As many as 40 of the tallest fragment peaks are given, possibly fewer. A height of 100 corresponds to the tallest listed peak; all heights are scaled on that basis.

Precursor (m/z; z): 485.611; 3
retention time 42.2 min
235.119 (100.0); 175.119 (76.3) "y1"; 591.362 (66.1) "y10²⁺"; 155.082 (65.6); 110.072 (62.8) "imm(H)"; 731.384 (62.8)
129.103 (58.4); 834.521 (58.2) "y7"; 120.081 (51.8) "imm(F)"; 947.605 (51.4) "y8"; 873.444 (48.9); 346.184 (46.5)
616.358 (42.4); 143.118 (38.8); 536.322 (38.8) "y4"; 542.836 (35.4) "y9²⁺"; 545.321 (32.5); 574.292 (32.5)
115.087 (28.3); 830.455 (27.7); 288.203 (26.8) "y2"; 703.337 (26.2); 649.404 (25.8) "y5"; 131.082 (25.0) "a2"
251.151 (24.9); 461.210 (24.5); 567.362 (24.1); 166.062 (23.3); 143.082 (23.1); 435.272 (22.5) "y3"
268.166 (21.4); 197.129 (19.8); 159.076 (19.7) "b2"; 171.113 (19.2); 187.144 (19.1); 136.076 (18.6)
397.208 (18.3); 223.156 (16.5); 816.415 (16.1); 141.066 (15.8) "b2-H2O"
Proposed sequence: ASDPHLGKLTFIR (confidence 0.99)
PTMs: none
Elemental formula: C66H107N19O18
Monoisotopic mass: 1453.8041 Da
Share of listed intensity explained: 40%
Bond coverage: 10 of 12
From protein: Elongation factor G (fusA, A0ABY6IAE1)
Position in protein: 330-342
Taxon: Streptomyces peucetius
Observed mass: 1453.811 Da
Specificity: one end was not made by the enzyme

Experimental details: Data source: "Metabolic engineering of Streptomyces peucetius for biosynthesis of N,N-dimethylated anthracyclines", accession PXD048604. The origin of the sample is Streptomyces peucetius subsp. caesius. Biomass lysed in SDS buffer, chloroform-methanol precipitation, RapiGest, DTT/iodoacetamide, trypsin digestion, StageTip C18 desalting; nanoLC (HSS T3 C18) on Q Exactive HF, positive DDA, MaxQuant LFQ. The digest was prepared with trypsin. Run on Q Exactive HF, fragmented with HCD.